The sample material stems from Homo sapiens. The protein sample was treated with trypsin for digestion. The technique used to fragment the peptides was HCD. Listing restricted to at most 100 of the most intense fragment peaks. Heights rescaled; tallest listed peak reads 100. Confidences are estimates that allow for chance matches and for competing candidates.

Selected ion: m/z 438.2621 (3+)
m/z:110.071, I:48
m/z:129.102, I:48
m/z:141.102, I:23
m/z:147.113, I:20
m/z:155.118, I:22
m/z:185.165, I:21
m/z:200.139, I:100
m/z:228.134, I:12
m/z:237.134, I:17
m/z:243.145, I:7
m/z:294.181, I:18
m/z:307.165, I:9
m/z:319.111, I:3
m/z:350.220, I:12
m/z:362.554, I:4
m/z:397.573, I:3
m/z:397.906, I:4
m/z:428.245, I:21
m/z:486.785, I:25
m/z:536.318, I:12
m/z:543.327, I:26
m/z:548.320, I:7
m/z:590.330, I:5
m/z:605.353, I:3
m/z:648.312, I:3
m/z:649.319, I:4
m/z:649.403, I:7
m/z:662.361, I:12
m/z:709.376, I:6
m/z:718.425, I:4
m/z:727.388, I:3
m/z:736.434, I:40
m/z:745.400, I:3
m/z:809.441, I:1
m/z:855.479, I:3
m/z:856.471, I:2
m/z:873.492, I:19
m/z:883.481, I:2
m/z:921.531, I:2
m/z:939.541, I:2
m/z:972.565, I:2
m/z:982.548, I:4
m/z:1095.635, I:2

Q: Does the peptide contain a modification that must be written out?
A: No modifications to list.

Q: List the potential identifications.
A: NILVHSLNKFK, 0.99

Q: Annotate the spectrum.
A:
200.139 → a2
110.071 → H immonium
129.102 → y1-18
736.434 → y6
543.327 → y9(2+)
486.785 → y8(2+)
428.245 → y7-18(2+)
147.113 → y1
873.492 → y7
294.181 → y2
237.134 → internal VH
228.134 → b2
536.318 → y4
350.220 → internal LVH
243.145 → internal NK
649.403 → y5
718.425 → y6-18
362.554 → y9(3+)
855.479 → y7-18
972.565 → y8
856.471 → y7-17